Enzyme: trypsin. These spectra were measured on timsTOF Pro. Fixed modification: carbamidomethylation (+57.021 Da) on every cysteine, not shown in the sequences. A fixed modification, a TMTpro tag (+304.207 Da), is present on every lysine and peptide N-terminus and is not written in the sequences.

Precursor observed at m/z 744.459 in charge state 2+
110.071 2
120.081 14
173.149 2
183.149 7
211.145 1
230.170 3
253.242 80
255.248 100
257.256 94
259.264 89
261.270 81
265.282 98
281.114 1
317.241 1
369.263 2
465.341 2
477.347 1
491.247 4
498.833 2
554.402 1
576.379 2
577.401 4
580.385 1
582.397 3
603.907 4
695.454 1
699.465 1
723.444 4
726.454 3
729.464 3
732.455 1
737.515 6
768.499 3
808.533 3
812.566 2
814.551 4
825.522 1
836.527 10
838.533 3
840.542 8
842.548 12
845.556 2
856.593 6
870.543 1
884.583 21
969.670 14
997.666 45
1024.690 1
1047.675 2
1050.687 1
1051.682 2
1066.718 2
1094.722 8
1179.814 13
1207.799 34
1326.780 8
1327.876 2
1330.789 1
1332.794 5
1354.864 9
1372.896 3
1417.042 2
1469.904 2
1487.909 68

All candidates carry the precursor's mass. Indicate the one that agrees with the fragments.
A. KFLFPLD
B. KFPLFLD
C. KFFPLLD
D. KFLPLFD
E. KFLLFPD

Choice D, KFLPLFD.

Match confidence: highly likely
Marked peaks: y2 = 281.11, y4 = 491.25, b1 = 737.52, b2 = 884.58, b3 = 997.67, b4 = 1094.72, b5 = 1207.80, b6 = 1354.86, a2 = 856.59, a3 = 969.67, a4 = 1066.72, a5 = 1179.81, prec = 1487.91, immonium F = 120.08